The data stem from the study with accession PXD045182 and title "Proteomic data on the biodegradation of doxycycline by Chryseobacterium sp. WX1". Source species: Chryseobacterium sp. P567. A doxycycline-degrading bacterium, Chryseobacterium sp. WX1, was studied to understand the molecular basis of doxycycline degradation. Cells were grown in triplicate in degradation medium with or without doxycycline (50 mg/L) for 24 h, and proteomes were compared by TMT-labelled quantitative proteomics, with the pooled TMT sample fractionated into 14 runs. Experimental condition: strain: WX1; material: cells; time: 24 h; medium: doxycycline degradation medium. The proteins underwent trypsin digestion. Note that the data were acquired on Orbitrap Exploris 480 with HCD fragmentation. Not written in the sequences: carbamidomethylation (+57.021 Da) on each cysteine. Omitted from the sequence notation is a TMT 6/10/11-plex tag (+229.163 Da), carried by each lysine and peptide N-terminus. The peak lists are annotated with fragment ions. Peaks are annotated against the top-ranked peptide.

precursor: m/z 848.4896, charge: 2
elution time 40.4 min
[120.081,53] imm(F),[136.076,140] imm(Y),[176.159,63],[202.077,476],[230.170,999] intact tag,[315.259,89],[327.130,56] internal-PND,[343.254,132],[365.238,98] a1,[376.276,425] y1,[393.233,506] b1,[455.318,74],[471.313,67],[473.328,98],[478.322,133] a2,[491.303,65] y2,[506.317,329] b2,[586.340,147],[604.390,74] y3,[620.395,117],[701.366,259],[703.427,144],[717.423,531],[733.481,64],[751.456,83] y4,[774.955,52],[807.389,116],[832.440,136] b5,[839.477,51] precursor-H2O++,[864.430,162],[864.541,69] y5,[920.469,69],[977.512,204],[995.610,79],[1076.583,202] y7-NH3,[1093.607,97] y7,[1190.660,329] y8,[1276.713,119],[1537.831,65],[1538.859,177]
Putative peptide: YIPNDIFLDK
Conf.: 0.99
PTMs: only the fixed ones; Formula: C75[13C]8H128N14[15N]2O21; Error: -0.2 ppm; Matched intensity: 54%; Bonds covered: 8 of 9; Neutral mass: 1694.965 Da; Stretches of unproven order: N4-D5